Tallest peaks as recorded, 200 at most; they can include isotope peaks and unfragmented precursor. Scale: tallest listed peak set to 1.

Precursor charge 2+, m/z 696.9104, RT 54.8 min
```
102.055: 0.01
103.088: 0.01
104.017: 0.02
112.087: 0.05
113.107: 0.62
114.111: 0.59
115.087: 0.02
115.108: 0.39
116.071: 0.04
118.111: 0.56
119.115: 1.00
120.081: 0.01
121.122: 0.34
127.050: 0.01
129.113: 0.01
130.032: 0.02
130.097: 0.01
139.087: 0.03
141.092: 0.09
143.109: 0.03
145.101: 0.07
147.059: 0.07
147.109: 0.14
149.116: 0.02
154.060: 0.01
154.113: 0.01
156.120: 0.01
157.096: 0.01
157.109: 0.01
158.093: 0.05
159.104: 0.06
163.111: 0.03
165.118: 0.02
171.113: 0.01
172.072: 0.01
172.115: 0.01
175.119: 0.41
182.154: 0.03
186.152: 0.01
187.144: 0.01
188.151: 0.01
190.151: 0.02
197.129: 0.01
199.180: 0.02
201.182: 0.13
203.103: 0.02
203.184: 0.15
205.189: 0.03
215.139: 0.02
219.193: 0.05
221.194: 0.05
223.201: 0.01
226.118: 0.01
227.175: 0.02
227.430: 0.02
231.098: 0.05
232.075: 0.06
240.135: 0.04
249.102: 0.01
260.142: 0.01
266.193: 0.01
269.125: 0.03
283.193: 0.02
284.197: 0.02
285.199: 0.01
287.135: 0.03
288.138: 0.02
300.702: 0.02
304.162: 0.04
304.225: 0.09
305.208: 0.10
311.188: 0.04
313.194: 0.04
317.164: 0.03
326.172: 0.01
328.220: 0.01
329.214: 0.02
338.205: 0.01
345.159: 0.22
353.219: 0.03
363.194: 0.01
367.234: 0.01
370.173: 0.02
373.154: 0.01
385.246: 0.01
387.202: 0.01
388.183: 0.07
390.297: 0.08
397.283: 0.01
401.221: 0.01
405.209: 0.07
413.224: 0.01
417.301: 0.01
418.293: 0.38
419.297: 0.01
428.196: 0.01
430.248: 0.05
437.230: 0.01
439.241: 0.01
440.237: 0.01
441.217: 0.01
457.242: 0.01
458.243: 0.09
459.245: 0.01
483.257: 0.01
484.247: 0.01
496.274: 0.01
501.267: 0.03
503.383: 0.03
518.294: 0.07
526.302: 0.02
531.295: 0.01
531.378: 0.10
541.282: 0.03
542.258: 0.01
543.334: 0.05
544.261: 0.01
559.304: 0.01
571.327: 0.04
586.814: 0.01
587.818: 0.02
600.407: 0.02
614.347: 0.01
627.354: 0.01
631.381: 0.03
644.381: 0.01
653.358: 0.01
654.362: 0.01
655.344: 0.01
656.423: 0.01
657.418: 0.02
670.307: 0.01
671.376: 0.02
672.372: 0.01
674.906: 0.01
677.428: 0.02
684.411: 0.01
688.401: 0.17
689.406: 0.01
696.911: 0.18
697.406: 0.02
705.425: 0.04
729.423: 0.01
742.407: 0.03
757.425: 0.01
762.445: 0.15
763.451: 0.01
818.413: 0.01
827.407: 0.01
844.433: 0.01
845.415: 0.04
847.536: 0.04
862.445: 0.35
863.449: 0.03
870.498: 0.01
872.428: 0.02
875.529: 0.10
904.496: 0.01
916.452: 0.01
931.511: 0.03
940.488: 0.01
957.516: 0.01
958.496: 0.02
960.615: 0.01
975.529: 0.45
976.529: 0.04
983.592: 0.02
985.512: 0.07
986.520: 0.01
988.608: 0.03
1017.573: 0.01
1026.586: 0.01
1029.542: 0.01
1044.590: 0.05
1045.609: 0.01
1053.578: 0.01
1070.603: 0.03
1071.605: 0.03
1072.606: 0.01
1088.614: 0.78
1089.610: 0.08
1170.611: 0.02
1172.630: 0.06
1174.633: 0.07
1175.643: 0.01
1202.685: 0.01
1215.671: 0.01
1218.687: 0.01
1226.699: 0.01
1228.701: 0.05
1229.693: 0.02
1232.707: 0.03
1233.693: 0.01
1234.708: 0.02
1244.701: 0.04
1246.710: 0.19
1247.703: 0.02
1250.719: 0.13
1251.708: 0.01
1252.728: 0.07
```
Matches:
#1 (itraq8)-LLC(pam)GLLTER | 90%
PTMs: an iTRAQ 8-plex tag on the N-terminus and propionamide on C3; Cleavages seen: 8 of 8; Order not shown by the fragments: none
Peak assignments:
* 102.055 = imm E
* 112.087 = imm R-NH3
* 113.107 = tag reporter
* 114.111 = tag reporter
* 115.108 = tag reporter
* 118.111 = tag reporter
* 119.115 = tag reporter
* 121.122 = tag reporter
* 129.113 = imm R
* 157.109 = y1-H2O
* 158.093 = y1-NH3
* 171.113 = internal-GL
* 175.119 = y1
* 187.144 = internal-LT-CO
* 197.129 = internal-LT-H2O
* 199.180 = internal-LL-CO
* 203.103 = internal-TE-CO
* 215.139 = internal-LT
* 227.175 = internal-LL
* 231.098 = internal-TE
* 232.075 = internal-C(pam)G
* 260.142 = internal-LC(pam)-CO
* 284.197 = internal-GLL
* 287.135 = y2-NH3
* 288.138 = internal-LC(pam)
* 304.162 = y2
* 328.220 = internal-LLT
* 345.159 = internal-LC(pam)G
* 385.246 = internal-GLLT
* 387.202 = y3-H2O
* 388.183 = y3-NH3
* 390.297 = a1
* 405.209 = y3
* 418.293 = b1
* 419.297 = b1 isotope
* 458.243 = internal-LC(pam)GL
* 459.245 = internal-LC(pam)GL isotope
* 501.267 = y4-NH3
* 503.383 = a2
* 518.294 = y4
* 531.378 = b2
* 614.347 = y5-NH3
* 631.381 = y5
* 671.376 = y6-NH3
* 677.428 = a3
* 688.401 = y6
* 689.406 = y6 isotope
* 696.911 = p++
* 705.425 = b3
* 762.445 = b4
* 763.451 = b4 isotope
* 844.433 = y7-H2O
* 845.415 = y7-NH3
* 847.536 = a5
* 862.445 = y7
* 863.449 = y7 isotope
* 875.529 = b5
* 957.516 = y8-H2O
* 958.496 = y8-NH3
* 960.615 = a6
* 975.529 = y8
* 976.529 = y8 isotope
* 988.608 = b6
* 1218.687 = b8

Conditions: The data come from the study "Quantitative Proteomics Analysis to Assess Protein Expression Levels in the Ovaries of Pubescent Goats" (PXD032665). Organism of origin: Capra hircus. Sample details: strain: Anhui white goat; material: ovary; itraq mix: prepubertal and pubertal ovaries. For digestion, trypsin was used. MS/MS acquired on Q Exactive HF.